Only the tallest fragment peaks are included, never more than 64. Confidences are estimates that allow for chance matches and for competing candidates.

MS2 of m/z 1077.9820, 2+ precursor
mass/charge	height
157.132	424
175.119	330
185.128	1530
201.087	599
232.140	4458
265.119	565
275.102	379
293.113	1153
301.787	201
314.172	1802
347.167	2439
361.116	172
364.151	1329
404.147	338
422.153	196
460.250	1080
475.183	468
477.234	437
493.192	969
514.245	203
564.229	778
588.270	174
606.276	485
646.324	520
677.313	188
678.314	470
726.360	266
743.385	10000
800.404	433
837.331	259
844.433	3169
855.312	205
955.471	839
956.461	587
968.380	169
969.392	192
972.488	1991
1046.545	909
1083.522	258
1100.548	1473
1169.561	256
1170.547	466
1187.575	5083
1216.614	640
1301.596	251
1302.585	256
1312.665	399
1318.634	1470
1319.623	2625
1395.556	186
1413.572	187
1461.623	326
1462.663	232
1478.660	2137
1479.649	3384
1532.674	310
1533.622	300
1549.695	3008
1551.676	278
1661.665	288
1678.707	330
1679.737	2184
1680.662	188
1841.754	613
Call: IAEYEAC(+57.02)MSQQTPWLDGR
Chance of being right: 0.99
Modified residues: carbamidomethylation on C7 | Molecular formula: C92H139N25O31S2 | Monoisotopic mass: 2153.9510 Da | Backbone bonds with an ion: 16 of 17 | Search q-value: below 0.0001 | Protein: 3-isopropylmalate dehydratase (SMACR_01760, A0A8S8ZY95) | Observed mass: 2153.949 Da
Fragment assignments: 157.132 is a2+, 175.119 is y1+, 185.128 is b2+, 201.087 is internal-AE, 232.140 is y2+, 265.119 is internal-EY-CO, 275.102 is internal-EY-H2O, 293.113 is internal-EY, 314.172 is b3+, 347.167 is y3+, 361.116 is internal-EAC(+57.02), 364.151 is internal-AEY, 404.147 is internal-EYE-H2O, 422.153 is internal-EYE, 460.250 is y4+, 477.234 is b4+, 493.192 is internal-AEYE, 588.270 is b5-H2O+, 606.276 is b5+, 646.324 is y5+, 677.313 is b6+, 726.360 is y6-NH3+, 743.385 is y6+, 844.433 is y7+, 955.471 is y8-NH3+, 968.380 is b8+, 972.488 is y8+, 1083.522 is y9-NH3+, 1100.548 is y9+, 1169.561 is y10-H2O+, 1170.547 is y10-NH3+, 1187.575 is y10+, 1301.596 is y11-NH3+, 1318.634 is y11+, 1395.556 is b12-NH3+, 1461.623 is y12-NH3+, 1478.660 is y12+, 1532.674 is y13-NH3+, 1549.695 is y13+

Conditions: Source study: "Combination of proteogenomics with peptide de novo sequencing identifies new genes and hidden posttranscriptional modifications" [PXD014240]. Source organism: Sordaria macrospora. Recorded for this sample: strain: R19027 (wild type); genotype: wild type; genome: PRJNA391581; material: mycelium; time: 7 days; medium: BMM liquid medium; method: trypsin digestion, pH 8. The sample was digested using trypsin.